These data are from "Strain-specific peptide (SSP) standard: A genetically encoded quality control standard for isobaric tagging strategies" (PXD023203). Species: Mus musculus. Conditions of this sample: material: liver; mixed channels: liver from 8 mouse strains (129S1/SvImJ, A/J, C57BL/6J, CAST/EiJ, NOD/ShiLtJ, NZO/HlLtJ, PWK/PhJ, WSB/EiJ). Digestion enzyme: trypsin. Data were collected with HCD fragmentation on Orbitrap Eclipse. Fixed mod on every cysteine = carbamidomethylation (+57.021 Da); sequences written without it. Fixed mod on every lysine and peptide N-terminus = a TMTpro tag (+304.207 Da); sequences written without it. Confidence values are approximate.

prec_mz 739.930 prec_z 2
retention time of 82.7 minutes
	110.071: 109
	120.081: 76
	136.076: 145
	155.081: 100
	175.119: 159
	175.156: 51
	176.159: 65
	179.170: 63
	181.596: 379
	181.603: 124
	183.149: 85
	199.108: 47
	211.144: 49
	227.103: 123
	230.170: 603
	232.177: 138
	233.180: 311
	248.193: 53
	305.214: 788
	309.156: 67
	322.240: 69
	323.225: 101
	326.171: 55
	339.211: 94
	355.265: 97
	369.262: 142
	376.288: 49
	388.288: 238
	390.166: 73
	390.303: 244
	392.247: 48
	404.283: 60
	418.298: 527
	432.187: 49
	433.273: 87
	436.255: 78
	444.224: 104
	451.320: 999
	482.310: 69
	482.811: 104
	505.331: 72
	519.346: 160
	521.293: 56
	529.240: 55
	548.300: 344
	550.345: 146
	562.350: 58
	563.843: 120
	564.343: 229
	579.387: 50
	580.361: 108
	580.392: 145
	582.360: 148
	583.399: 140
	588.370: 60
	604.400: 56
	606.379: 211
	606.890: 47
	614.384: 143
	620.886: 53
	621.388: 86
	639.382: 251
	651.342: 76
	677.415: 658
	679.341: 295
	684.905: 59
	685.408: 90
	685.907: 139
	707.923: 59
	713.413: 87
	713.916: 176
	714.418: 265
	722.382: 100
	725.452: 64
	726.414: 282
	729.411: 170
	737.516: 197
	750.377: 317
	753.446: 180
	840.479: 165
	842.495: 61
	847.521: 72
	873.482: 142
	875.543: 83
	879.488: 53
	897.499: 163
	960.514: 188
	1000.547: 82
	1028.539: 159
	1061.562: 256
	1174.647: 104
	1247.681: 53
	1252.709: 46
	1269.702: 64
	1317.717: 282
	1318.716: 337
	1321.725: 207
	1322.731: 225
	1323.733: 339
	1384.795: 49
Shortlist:
  LTSFSGMK [firm, 99%]
Modified residues: only the fixed ones
Formula: C54[13C]14H113N11[15N]4O18S
Calculated monoisotopic mass: 1477.8460 Da
Intensity explained: 34%
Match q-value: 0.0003
Source protein: Selenide, water dikinase 2 (Sephs2, P97364)
Protein positions: 54-61
Protein's organism: Mus musculus
Measured neutral mass: 1477.845 Da
Residues whose order the peaks leave open: none
Fragment annotation:
- y1 +K, 451.320
- y2 +M, 582.360
- y3 +G, 639.382
- y4 +S, 726.414
- y5 +F, 873.482
- y6 +S, 960.514
- y7 +T, 1061.562
- b1 +L, 418.298
- b2 +T, 519.346
- b3 +S, 606.379
- b4 +F, 753.446
- b5 +S, 840.479
- b6 +G, 897.499
- b7 +M, 1028.539
- y2-H2O, 564.343
- b3-H2O, 588.370
- b6-H2O, 879.488
- a1, 390.303
- a4, 725.452
- a7, 1000.547
- Imm-F, 120.081
- cleaved tag, 305.214